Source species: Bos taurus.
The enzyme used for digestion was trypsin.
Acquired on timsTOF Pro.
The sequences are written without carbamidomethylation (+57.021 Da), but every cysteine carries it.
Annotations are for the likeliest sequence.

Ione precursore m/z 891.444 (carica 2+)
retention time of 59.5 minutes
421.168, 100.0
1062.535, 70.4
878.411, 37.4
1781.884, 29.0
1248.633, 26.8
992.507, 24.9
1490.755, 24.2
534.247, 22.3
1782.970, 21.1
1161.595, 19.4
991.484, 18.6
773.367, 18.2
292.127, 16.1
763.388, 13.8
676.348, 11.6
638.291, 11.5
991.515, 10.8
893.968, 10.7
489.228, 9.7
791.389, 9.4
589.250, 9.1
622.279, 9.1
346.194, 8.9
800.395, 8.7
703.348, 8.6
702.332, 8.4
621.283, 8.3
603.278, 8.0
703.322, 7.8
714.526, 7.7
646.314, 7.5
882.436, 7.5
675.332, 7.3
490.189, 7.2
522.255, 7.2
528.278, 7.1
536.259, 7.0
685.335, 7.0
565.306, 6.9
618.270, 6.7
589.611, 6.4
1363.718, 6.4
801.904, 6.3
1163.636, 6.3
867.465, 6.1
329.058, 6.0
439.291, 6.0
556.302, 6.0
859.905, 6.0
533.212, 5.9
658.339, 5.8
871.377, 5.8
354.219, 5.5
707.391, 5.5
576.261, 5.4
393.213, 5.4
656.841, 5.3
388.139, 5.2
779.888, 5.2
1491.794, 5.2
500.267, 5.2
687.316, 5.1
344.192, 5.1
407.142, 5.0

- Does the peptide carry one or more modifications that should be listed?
  The answer is no.

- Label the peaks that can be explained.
  b(2) (292.13), y(3)-H2O (344.19), b(3) (421.17), b(4) (534.25), b(5)-H2O (603.28), b(5) (621.28), b(6)-NH3 (703.32), y(7) (763.39), b(7) (791.39), y(8) (878.41), p-H2O++ (882.44), y(10) (1062.54), y(11) (1161.60), y(12) (1248.63), y(14) (1490.76), p (1781.88)

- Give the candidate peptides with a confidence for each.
  YQELSVALDSSNLTNK
P(correct): 0.99
Lower-ranked matches: none

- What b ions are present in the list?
  b2, b3, b4, b5 and b7.

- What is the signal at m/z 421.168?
  Peak at m/z 421.168, assigned b(3): the first 3 residues (YQE), charge 1+.